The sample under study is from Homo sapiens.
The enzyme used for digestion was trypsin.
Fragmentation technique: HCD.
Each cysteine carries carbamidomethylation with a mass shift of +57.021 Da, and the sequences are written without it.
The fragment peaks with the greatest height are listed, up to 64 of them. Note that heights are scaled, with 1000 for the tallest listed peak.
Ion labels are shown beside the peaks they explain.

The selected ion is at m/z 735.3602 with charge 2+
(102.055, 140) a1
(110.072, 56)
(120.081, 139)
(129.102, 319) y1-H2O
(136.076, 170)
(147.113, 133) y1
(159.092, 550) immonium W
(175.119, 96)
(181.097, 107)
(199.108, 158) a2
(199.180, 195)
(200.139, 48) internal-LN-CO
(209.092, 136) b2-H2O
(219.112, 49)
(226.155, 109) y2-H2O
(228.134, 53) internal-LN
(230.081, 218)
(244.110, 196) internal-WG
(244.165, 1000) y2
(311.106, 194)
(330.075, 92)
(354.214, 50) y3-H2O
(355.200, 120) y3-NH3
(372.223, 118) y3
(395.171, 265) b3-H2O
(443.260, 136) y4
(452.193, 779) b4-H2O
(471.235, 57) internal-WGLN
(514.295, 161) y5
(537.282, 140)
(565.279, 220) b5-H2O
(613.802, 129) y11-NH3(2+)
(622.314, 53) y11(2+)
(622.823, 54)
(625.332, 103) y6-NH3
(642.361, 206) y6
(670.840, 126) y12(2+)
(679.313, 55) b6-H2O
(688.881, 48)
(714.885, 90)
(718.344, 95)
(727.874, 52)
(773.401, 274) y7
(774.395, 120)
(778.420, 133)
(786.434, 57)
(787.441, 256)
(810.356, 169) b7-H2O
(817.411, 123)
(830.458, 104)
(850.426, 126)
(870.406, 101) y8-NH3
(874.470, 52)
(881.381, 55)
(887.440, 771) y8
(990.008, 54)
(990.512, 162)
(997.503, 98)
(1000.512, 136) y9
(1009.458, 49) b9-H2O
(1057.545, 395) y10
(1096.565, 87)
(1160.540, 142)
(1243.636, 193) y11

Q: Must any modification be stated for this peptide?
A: Negative.

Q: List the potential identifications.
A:
1. EPWGLNMQAAQPK	0.90

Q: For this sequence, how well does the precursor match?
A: Theory gives m/z 735.3639; the error is then -5.1 ppm.

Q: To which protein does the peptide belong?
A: Zinc finger protein 445 (ZNF445, P59923), residues 290 to 302.

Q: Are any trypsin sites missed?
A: No site was missed.